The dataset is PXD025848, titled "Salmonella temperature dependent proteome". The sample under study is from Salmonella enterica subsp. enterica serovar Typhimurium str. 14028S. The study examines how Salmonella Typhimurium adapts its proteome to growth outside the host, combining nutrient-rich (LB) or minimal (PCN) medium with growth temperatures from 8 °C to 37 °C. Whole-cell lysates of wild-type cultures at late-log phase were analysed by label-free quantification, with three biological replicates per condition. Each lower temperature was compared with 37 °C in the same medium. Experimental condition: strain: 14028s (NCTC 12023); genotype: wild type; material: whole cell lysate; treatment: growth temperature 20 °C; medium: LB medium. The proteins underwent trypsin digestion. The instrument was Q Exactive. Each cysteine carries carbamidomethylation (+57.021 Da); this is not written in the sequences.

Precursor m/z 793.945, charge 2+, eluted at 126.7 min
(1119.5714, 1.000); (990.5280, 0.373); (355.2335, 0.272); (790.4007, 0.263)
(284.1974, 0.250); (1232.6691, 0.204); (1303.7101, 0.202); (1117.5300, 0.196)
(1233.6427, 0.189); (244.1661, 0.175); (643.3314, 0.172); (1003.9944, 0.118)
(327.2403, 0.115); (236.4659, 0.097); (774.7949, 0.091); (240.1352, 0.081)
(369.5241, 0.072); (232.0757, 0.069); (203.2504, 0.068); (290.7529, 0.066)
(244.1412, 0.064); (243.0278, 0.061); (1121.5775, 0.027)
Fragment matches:
ion	m/z
y2+ +PK	244.1661
y6+	643.3314
y7+ +F	790.4007
y9+ +SI	990.5280
y10+ +E	1119.5714
y11+ +I	1232.6691
y12+ +A	1303.7101
b3+ +GLL	284.1974
b4+ +A	355.2335
a4+	327.2403
Peptide call: GLLAIESIFGNDLPK
Assignment confidence: confident
Calculated monoisotopic mass: 1585.8716 Da; Matched intensity: 72%; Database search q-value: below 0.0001; Observed mass: 1585.875 Da; Order not shown by the fragments: G1-L3, S7-I8, G10-L13, P14-K15